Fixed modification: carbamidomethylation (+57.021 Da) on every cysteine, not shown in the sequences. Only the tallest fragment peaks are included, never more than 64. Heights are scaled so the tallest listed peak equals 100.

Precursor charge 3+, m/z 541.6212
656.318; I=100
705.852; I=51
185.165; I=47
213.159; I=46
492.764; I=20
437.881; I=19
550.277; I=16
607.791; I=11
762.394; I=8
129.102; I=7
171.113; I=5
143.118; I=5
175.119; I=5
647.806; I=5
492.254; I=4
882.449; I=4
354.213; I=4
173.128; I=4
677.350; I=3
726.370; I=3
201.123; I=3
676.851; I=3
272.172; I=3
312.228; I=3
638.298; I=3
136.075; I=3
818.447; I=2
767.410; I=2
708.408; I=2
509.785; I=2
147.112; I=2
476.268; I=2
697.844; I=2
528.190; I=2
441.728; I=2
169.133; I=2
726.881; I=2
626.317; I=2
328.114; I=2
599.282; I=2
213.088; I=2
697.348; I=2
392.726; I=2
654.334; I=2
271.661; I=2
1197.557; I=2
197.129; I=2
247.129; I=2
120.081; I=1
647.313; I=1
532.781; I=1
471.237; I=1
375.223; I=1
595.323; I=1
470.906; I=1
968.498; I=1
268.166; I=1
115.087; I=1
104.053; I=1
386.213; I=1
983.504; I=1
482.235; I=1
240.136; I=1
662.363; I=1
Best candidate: VIVPDDAEIERNPR (confident, 99%)
Modifications: none | Formula: C69H115N21O24 | Mass error: -0.4 ppm | From protein: Ribosomal RNA small subunit methyltransferase H (rsmH, A0A6N2X2T5) | Species: Bacteroides intestinalis | Stretches of unproven order: A7-E8, I9-E10
Fragment ions:
656.318; I=100 <y11++>
705.852; I=51 <y12++>
185.165; I=47 <a2>
213.159; I=46 <b2>
492.764; I=20 <y8++>
437.881; I=19 <y11+++>
550.277; I=16 <y9++>
607.791; I=11 <y10++>
762.394; I=8 <y13++>
129.102; I=7 <unknown>
171.113; I=5 <unknown>
143.118; I=5 <unknown>
175.119; I=5 <y1>
647.806; I=5 <y11-NH3++>
492.254; I=4 <unknown>
882.449; I=4 <unknown>
354.213; I=4 <unknown>
173.128; I=4 <unknown>
677.350; I=3 <unknown>
726.370; I=3 <unknown>
201.123; I=3 <unknown>
676.851; I=3 <unknown>
272.172; I=3 <y2>
312.228; I=3 <b3>
638.298; I=3 <unknown>
136.075; I=3 <unknown>
818.447; I=2 <unknown>
767.410; I=2 <y6-NH3>
708.408; I=2 <unknown>
509.785; I=2 <unknown>
147.112; I=2 <unknown>
476.268; I=2 <unknown>
697.844; I=2 <unknown>
528.190; I=2 <int PDDAE>
441.728; I=2 <unknown>
169.133; I=2 <int VP-CO>
726.881; I=2 <unknown>
626.317; I=2 <unknown>
328.114; I=2 <int PDD>
599.282; I=2 <y10-NH3++>
213.088; I=2 <int PD>
697.348; I=2 <unknown>
392.726; I=2 <y6++>
654.334; I=2 <y5-NH3>
271.661; I=2 <y4++>
1197.557; I=2 <y10-NH3>
197.129; I=2 <int VP>
247.129; I=2 <unknown>
120.081; I=1 <unknown>
647.313; I=1 <y11-H2O++>
532.781; I=1 <unknown>
471.237; I=1 <y12+++ M+1>
375.223; I=1 <unknown>
595.323; I=1 <unknown>
470.906; I=1 <y12+++>
968.498; I=1 <unknown>
268.166; I=1 <unknown>
115.087; I=1 <unknown>
104.053; I=1 <unknown>
386.213; I=1 <y3>
983.504; I=1 <unknown>
482.235; I=1 <unknown>
240.136; I=1 <unknown>
662.363; I=1 <unknown>
Probably mixed in: SASHVLLKDL (2+), giving 247.129 = y2 | 375.223 = y3 | 482.235 = b5 | 595.323 = b6 | 708.408 = b7

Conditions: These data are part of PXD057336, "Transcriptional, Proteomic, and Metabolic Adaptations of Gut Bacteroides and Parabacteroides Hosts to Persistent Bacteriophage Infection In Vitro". Protease: trypsin. For these measurements the instrument was Orbitrap Exploris 480 and fragmentation was done by HCD.